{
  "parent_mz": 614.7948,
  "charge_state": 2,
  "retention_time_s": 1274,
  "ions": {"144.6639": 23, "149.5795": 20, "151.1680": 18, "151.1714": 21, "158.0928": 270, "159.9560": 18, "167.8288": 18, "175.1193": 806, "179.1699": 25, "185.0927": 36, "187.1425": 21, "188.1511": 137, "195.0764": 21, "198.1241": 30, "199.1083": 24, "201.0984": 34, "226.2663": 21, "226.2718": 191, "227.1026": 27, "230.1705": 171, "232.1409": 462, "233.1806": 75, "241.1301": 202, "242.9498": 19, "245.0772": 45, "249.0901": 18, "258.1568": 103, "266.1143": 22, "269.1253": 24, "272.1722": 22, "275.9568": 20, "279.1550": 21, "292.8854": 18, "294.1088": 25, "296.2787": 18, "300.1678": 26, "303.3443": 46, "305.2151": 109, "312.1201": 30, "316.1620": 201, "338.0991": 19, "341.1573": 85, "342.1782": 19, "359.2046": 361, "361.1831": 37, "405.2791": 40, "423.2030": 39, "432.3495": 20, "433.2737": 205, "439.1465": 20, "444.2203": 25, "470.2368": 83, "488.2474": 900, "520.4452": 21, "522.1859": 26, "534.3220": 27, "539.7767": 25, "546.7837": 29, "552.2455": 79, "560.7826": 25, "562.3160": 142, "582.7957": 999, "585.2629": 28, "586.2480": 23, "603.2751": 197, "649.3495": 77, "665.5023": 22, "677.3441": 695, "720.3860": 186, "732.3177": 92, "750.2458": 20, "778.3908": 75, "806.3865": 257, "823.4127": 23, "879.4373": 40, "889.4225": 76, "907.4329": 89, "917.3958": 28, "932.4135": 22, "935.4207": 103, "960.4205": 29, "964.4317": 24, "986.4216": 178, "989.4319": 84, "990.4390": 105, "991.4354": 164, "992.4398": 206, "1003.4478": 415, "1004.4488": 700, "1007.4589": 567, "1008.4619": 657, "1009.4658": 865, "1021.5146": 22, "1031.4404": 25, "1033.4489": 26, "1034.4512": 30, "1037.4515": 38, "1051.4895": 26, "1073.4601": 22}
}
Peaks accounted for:
175.1193: y1
423.2030: y3
552.2455: y4
433.2737: b1
562.3160: b2
677.3441: b3
806.3865: b4
907.4329: b5
158.0928: y1-NH3
258.1568: y2-CH4SO
359.2046: y3-CH4SO
488.2474: y4-CH4SO
603.2751: y5-CH4SO
732.3177: y6-CH4SO
889.4225: b5-H2O
1037.4515: b6-NH3
405.2791: a1
534.3220: a2
649.3495: a3
778.3908: a4
879.4373: a5
582.7957: prec-CH4SO 2+
305.2151: intact tag
ID: [TMTpro]-QEDETM[Oxidation]R, probability 0.98
Chemical formula: C42[13C]7H82N12[15N]2O20S
Precursor mass error: +2.0 ppm
Intensity explained: 44%
Precursor neutral mass: 1227.575 Da
Order taken from the database: none

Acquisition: Sample organism: Rattus norvegicus. The sample: material: whole brain. Proteins were proteolysed with trypsin. Recorded with HCD fragmentation (instrument: Orbitrap Fusion).